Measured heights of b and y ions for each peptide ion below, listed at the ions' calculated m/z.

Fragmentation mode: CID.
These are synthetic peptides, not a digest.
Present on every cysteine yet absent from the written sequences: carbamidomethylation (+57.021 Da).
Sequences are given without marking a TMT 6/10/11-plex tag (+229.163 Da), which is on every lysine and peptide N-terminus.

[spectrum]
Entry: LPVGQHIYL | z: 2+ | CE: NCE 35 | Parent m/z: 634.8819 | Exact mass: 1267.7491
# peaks
* 295.165 -> 1 <y2+>
* 343.254 -> 4 <b1+>
* 408.249 -> 2 <y3+>
* 431.261 -> 100 <b6++>
* 487.803 -> 98 <b7++>
* 539.375 -> 4 <b3+>
* 545.308 -> 3 <y4+>
* 569.335 -> 72 <b8++>
* 596.397 -> 2 <b4+>
* 724.456 -> 22 <b5+>
* 730.388 -> 1 <y6+>
* 861.514 -> 9 <b6+>
* 926.509 -> 5 <y8+>
* 974.598 -> 3 <b7+>

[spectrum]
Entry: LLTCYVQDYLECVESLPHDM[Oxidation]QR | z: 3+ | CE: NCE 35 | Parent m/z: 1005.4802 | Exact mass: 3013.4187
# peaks
* 343.254 -> 8 <b1+>
* 351.653 -> 1 <y5++>
* 400.179 -> 9 <y6++>
* 450.213 -> 7 <y3+>
* 456.338 -> 9 <b2+>
* 456.721 -> 4 <y7++>
* 500.237 -> 2 <y8++>
* 557.386 -> 6 <b3+>
* 565.240 -> 5 <y4+>
* 614.293 -> 5 <y10++>
* 694.308 -> 7 <y11++>
* 702.299 -> 4 <y5+>
* 717.417 -> 13 <b4+>
* 799.352 -> 100 <y6+>
* 815.372 -> 3 <y13++>
* 880.480 -> 18 <b5+>
* 896.903 -> 10 <y14++>
* 912.436 -> 17 <y7+>
* 954.417 -> 10 <y15++>
* 979.548 -> 36 <b6+>
* 1018.446 -> 3 <y16++>
* 1067.980 -> 6 <y17++>
* 1107.607 -> 14 <b7+>
* 1128.510 -> 14 <y9+>
* 1149.512 -> 3 <y18++>
* 1222.634 -> 22 <b8+>
* 1225.600 -> 5 <b18++>
* 1227.579 -> 6 <y10+>
* 1229.527 -> 4 <y19++>
* 1280.051 -> 6 <y20++>
* 1283.114 -> 12 <b19++>
* 1336.593 -> 4 <y21++>
* 1356.631 -> 4 <b20++>
* 1385.697 -> 21 <b9+>
* 1387.609 -> 12 <y11+>
* 1420.661 -> 5 <b21++>
* 1498.781 -> 16 <b10+>
* 1516.652 -> 6 <y12+>
* 1627.824 -> 14 <b11+>
* 1629.736 -> 2 <y13+>
* 1787.855 -> 2 <b12+>
* 1792.799 -> 1 <y14+>

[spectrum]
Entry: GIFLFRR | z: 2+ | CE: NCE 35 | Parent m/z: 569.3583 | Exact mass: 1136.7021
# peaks
* 175.119 -> 29 <y1+>
* 287.192 -> 5 <b1+>
* 331.220 -> 1 <y2+>
* 400.276 -> 6 <b2+>
* 478.288 -> 2 <y3+>
* 482.303 -> 12 <b6++>
* 547.344 -> 20 <b3+>
* 591.373 -> 2 <y4+>
* 660.428 -> 9 <b4+>
* 738.441 -> 5 <y5+>
* 807.497 -> 9 <b5+>
* 851.525 -> 2 <y6+>
* 963.598 -> 100 <b6+>

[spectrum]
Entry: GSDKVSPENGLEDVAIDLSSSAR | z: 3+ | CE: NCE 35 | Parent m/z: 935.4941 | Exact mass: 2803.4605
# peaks
* 423.758 -> 3 <b4++>
* 473.292 -> 5 <b5++>
* 489.251 -> 29 <b3+>
* 507.252 -> 8 <y5+>
* 516.808 -> 16 <b6++>
* 620.336 -> 39 <y6+>
* 629.856 -> 26 <b8++>
* 686.877 -> 13 <b9++>
* 688.357 -> 3 <y13++>
* 715.388 -> 21 <b10++>
* 716.868 -> 5 <y14++>
* 735.363 -> 24 <y7+>
* 771.930 -> 18 <b11++>
* 773.889 -> 3 <y15++>
* 836.451 -> 21 <b12++>
* 846.509 -> 16 <b4+>
* 848.447 -> 16 <y8+>
* 886.937 -> 16 <y17++>
* 893.965 -> 100 <b13++>
* 919.484 -> 42 <y9+>
* 943.499 -> 16 <b14++>
* 945.577 -> 3 <b5+>
* 979.018 -> 34 <b15++>
* 1018.553 -> 34 <y10+>
* 1032.609 -> 11 <b6+>
* 1035.560 -> 18 <b16++>
* 1093.073 -> 50 <b17++>
* 1133.580 -> 16 <y11+>
* 1149.615 -> 13 <b18++>
* 1158.616 -> 53 <y20++>
* 1193.131 -> 3 <b19++>
* 1216.129 -> 3 <y21++>
* 1236.647 -> 8 <b20++>
* 1258.704 -> 5 <b8+>
* 1259.645 -> 5 <y22++>
* 1262.622 -> 18 <y12+>
* 1280.163 -> 3 <b21++>
* 1315.682 -> 16 <b22++>
* 1432.728 -> 11 <y14+>
* 1546.771 -> 5 <y15+>
* 1772.866 -> 5 <y17+>
* 1859.898 -> 3 <y18+>

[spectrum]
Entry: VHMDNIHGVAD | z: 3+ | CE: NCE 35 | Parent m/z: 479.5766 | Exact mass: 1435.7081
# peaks
* 205.082 -> 9 <y2+>
* 233.652 -> 4 <b2++>
* 249.619 -> 1 <y5++>
* 299.173 -> 1 <b3++>
* 329.239 -> 2 <b1+>
* 356.686 -> 9 <b4++>
* 361.172 -> 2 <y4+>
* 413.708 -> 9 <b5++>
* 420.696 -> 4 <y8++>
* 466.298 -> 100 <b2+>
* 498.231 -> 4 <y5+>
* 538.779 -> 21 <b7++>
* 554.746 -> 3 <y10++>
* 567.290 -> 17 <b8++>
* 597.338 -> 1 <b3+>
* 611.315 -> 1 <y6+>
* 616.824 -> 39 <b9++>
* 652.343 -> 31 <b10++>
* 725.358 -> 3 <y7+>
* 840.385 -> 3 <y8+>
* 939.492 -> 2 <b6+>
* 971.425 -> 1 <y9+>

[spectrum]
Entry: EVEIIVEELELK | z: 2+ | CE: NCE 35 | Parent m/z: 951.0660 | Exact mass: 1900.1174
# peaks
* 359.213 -> 28 <b1+>
* 376.276 -> 41 <y1+>
* 458.281 -> 24 <b2+>
* 489.360 -> 54 <y2+>
* 544.824 -> 1 <y7++>
* 587.324 -> 92 <b3+>
* 601.366 -> 3 <y8++>
* 618.402 -> 25 <y3+>
* 700.408 -> 88 <b4+>
* 722.429 -> 2 <y10++>
* 731.486 -> 46 <y4+>
* 771.963 -> 2 <y11++>
* 813.492 -> 100 <b5+>
* 860.529 -> 45 <y5+>
* 912.560 -> 58 <b6+>
* 989.572 -> 54 <y6+>
* 1041.603 -> 43 <b7+>
* 1088.640 -> 83 <y7+>
* 1170.646 -> 45 <b8+>
* 1201.724 -> 71 <y8+>
* 1283.730 -> 18 <b9+>
* 1314.808 -> 30 <y9+>
* 1412.772 -> 46 <b10+>
* 1443.851 -> 27 <y10+>
* 1525.856 -> 16 <b11+>
* 1542.919 -> 20 <y11+>

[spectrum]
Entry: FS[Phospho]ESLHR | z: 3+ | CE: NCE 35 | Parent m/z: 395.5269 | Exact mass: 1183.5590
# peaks
* 156.593 -> 21 <y2++>
* 175.119 -> 26 <y1+>
* 213.135 -> 22 <y3++>
* 256.651 -> 99 <y4++>
* 312.178 -> 100 <y2+>
* 321.172 -> 32 <y5++>
* 377.239 -> 36 <b1+>
* 404.671 -> 1 <y6++>
* 425.262 -> 32 <y3+>
* 505.731 -> 22 <b6++>
* 512.294 -> 16 <y4+>
* 544.237 -> 13 <b2+>
* 641.337 -> 1 <y5+>
* 673.280 -> 11 <b3+>
* 760.312 -> 4 <b4+>

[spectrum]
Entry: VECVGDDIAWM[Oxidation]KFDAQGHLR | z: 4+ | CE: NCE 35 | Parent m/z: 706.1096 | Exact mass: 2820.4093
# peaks
* 288.203 -> 7 <y2+>
* 305.675 -> 1 <y5++>
* 329.239 -> 2 <b1+>
* 341.193 -> 5 <y6++>
* 425.262 -> 2 <y3+>
* 434.249 -> 1 <y9+++>
* 458.281 -> 5 <b2+>
* 472.241 -> 5 <y8++>
* 482.283 -> 10 <y4+>
* 483.261 -> 5 <y10+++>
* 545.287 -> 20 <y11+++>
* 568.966 -> 24 <y12+++>
* 606.661 -> 10 <y13+++>
* 610.342 -> 10 <y5+>
* 618.312 -> 20 <b3+>
* 645.003 -> 10 <y14+++>
* 650.870 -> 20 <y9++>
* 681.379 -> 27 <y6+>
* 683.346 -> 13 <y15+++>
* 717.380 -> 27 <b4+>
* 724.388 -> 34 <y10++>
* 774.402 -> 6 <b5+>
* 788.719 -> 1 <y18+++>
* 796.406 -> 14 <y7+>
* 817.427 -> 92 <y11++>
* 831.733 -> 2 <y19+++>
* 845.412 -> 5 <b18+++>
* 852.946 -> 100 <y12++>
* 883.107 -> 10 <b19+++>
* 889.429 -> 15 <b6+>
* 909.488 -> 6 <y13++>
* 939.978 -> 3 <b12++>
* 943.474 -> 12 <y8+>
* 967.001 -> 11 <y14++>
* 1004.456 -> 49 <b7+>
* 1013.513 -> 2 <b13++>
* 1024.515 -> 9 <y15++>
* 1053.025 -> 8 <y16++>
* 1071.026 -> 10 <b14++>
* 1102.560 -> 1 <y17++>
* 1106.545 -> 2 <b15++>
* 1117.540 -> 10 <b8+>
* 1170.574 -> 2 <b16++>
* 1188.577 -> 17 <b9+>
* 1199.085 -> 1 <b17++>

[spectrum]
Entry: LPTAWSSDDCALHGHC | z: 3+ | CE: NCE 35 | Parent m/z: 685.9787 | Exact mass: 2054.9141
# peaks
* 316.107 -> 6 <y2+>
* 343.254 -> 19 <b1+>
* 373.129 -> 19 <y3+>
* 427.673 -> 12 <y7++>
* 485.187 -> 19 <y8++>
* 510.188 -> 25 <y4+>
* 541.355 -> 19 <b3+>
* 542.700 -> 6 <y9++>
* 586.216 -> 31 <y10++>
* 612.392 -> 75 <b4+>
* 623.272 -> 31 <y5+>
* 629.732 -> 38 <y11++>
* 694.309 -> 12 <y6+>
* 722.772 -> 12 <y12++>
* 758.291 -> 12 <y13++>
* 798.471 -> 44 <b5+>
* 808.814 -> 6 <y14++>
* 842.404 -> 38 <b13++>
* 854.340 -> 19 <y7+>
* 857.341 -> 19 <y15++>
* 870.914 -> 19 <b14++>
* 885.503 -> 19 <b6+>
* 939.444 -> 100 <b15++>
* 969.367 -> 12 <y8+>
* 972.535 -> 6 <b7+>
* 1084.393 -> 6 <y9+>
* 1087.562 -> 12 <b8+>
* 1171.426 -> 12 <y10+>
* 1202.589 -> 6 <b9+>
* 1258.458 -> 12 <y11+>

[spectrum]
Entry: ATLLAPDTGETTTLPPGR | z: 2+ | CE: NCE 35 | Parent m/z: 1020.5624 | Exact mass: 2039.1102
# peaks
* 301.207 -> 5 <b1+>
* 329.193 -> 1 <y3+>
* 402.255 -> 17 <b2+>
* 426.246 -> 23 <y4+>
* 514.772 -> 3 <y10++>
* 515.339 -> 37 <b3+>
* 539.330 -> 3 <y5+>
* 628.423 -> 65 <b4+>
* 640.378 -> 3 <y6+>
* 671.336 -> 5 <y13++>
* 699.460 -> 75 <b5+>
* 741.425 -> 3 <y7+>
* 842.473 -> 14 <y8+>
* 911.540 -> 32 <b7+>
* 971.516 -> 4 <y9+>
* 1028.537 -> 3 <y10+>
* 1069.609 -> 2 <b9+>
* 1129.585 -> 58 <y11+>
* 1198.652 -> 9 <b10+>
* 1244.612 -> 5 <y12+>
* 1299.699 -> 2 <b11+>
* 1341.664 -> 100 <y13+>
* 1400.747 -> 2 <b12+>
* 1412.702 -> 43 <y14+>
* 1501.795 -> 4 <b13+>
* 1525.786 -> 19 <y15+>
* 1614.879 -> 15 <b14+>
* 1638.870 -> 6 <y16+>
* 1739.917 -> 7 <y17+>
* 1866.006 -> 1 <b17+>

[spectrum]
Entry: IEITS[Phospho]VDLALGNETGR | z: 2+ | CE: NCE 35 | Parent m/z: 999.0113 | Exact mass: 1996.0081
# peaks
* 333.188 -> 4 <y3+>
* 343.254 -> 13 <b1+>
* 409.212 -> 3 <y8++>
* 462.231 -> 1 <y4+>
* 465.754 -> 2 <y9++>
* 472.297 -> 18 <b2+>
* 523.267 -> 3 <y10++>
* 572.801 -> 6 <y11++>
* 576.274 -> 6 <y5+>
* 585.381 -> 23 <b3+>
* 633.295 -> 21 <y6+>
* 656.301 -> 4 <y12++>
* 686.429 -> 13 <b4+>
* 746.379 -> 25 <y7+>
* 763.367 -> 10 <y14++>
* 817.416 -> 30 <y8+>
* 827.888 -> 12 <y15++>
* 853.427 -> 8 <b5+>
* 930.500 -> 100 <y9+>
* 952.495 -> 46 <b6+>
* 1045.527 -> 29 <y10+>
* 1067.522 -> 29 <b7+>
* 1144.596 -> 35 <y11+>
* 1180.606 -> 14 <b8+>
* 1251.644 -> 19 <b9+>
* 1311.594 -> 8 <y12+>
* 1364.728 -> 11 <b10+>
* 1412.642 -> 5 <y13+>
* 1421.749 -> 5 <b11+>
* 1525.726 -> 5 <y14+>
* 1535.792 -> 3 <b12+>
* 1654.768 -> 8 <y15+>
* 1664.835 -> 5 <b13+>
* 1822.904 -> 4 <b15+>